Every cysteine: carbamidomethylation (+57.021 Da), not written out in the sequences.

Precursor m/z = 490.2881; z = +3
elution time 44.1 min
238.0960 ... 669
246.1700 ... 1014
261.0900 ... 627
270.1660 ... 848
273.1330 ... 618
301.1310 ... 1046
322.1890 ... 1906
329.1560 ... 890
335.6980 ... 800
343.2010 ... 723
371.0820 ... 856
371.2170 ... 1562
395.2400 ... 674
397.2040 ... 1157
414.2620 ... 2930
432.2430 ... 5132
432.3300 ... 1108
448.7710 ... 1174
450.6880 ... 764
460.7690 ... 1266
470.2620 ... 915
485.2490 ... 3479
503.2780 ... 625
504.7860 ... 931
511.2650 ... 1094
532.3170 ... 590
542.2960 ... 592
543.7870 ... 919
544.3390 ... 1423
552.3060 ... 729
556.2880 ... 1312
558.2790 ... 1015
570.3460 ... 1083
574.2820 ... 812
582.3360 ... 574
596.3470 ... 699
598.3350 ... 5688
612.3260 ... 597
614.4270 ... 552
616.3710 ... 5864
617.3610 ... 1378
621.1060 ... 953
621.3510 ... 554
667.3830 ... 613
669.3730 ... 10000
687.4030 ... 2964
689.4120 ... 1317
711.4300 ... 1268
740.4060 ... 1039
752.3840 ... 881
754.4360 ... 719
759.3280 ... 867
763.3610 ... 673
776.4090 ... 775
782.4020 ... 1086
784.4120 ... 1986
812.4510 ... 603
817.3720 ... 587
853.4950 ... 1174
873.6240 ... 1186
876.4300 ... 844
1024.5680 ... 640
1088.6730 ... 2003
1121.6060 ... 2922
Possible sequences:
#1 AIHYLALAAIADVK (prob. 0.99)
PTMs: none
Chemical formula: C69H113N17O18
Calculated monoisotopic mass: 1467.8449 Da
Error: -1.7 ppm
Share of listed intensity explained: 43%
Backbone bonds with an ion: 7 of 13
Residues whose order the peaks leave open: A1-H3, A9-I10, A11-K14
Identified fragments: b6 = 669.3730, y6 = 616.3710, b5 = 598.3350, y4 = 432.2430, b4 = 485.2490, y7 = 687.4030, b3 = 322.1890, b8 = 853.4950, HY internal = 301.1310, y7-NH3²⁺ = 335.6980, y3-H2O = 343.2010, HY-CO internal = 273.1330

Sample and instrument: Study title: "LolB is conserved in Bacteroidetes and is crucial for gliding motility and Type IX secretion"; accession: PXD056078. Derived from Flavobacterium johnsoniae. Protease for the digest: trypsin. The instrument in this experiment was timsTOF Pro.